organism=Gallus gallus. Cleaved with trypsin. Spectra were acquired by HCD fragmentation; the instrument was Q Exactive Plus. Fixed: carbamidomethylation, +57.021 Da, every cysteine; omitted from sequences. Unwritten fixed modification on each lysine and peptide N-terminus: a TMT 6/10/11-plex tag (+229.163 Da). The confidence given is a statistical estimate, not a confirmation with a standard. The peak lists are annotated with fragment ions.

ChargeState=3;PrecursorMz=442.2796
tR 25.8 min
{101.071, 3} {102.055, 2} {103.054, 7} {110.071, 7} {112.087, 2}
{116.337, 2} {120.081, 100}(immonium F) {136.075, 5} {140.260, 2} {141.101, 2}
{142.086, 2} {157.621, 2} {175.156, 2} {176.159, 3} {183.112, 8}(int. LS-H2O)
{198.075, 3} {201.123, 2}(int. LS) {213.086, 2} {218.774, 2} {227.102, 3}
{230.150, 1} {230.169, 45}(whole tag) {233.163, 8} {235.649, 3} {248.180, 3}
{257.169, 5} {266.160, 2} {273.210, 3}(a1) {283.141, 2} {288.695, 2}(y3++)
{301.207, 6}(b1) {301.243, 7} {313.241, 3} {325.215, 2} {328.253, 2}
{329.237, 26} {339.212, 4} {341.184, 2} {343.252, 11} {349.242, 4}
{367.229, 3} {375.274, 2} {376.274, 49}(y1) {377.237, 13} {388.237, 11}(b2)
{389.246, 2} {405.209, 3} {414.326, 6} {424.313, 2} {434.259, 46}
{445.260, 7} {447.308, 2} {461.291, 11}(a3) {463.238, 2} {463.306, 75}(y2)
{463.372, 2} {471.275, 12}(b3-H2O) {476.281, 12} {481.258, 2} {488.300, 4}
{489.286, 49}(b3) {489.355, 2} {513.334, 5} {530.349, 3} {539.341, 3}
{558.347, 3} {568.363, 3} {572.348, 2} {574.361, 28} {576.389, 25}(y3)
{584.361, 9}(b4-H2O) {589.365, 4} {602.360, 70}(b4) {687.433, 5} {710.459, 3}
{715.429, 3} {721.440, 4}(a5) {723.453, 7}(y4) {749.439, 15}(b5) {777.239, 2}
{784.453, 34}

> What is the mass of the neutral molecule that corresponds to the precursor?
1323.817 Da, i.e. (m/z − 1.00728) × 3.

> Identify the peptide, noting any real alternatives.
ASTIFLSK
Posterior probability: 99%

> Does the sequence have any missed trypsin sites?
None.

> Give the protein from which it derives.
Cyclin Y (CCNY, A0A8V0XP97), residues 73 to 80.